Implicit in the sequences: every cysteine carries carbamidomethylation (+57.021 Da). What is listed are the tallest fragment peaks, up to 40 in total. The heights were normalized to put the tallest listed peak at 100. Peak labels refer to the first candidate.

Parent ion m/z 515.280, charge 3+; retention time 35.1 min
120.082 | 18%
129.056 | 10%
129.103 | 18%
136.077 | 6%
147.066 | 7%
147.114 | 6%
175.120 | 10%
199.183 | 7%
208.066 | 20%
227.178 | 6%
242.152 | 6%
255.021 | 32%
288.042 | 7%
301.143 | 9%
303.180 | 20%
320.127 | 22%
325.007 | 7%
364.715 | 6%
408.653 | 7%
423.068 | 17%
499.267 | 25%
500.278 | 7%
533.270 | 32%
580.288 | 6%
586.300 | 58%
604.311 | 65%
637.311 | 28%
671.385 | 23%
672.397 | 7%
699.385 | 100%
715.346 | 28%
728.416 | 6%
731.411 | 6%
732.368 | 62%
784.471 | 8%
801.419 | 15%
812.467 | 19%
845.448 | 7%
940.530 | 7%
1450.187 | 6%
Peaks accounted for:
y1 +R 175.120
y2 +Q 303.180
y4 +TE 533.270
y5 +A 604.311
y6 +Q 732.368
y7 +L 845.448
b4 499.267
b5 +S 586.300
b6 +I 699.385
b7 +L 812.467
b8 +Q 940.530
y6-NH3 715.346
a6 671.385
a7 784.471
internal IL-CO 199.183
internal IL 227.178
internal LQ 242.152
Ranked matches:
1. RLNDSILQATEQR	0.99
Calculated mass: 1542.8114 Da | Matched intensity: 64% | Neutral mass: 1542.818 Da | Order taken from the database: R1-D4, T10-E11

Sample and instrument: In terms of species, the sample is from Homo sapiens. The data were collected using HCD fragmentation.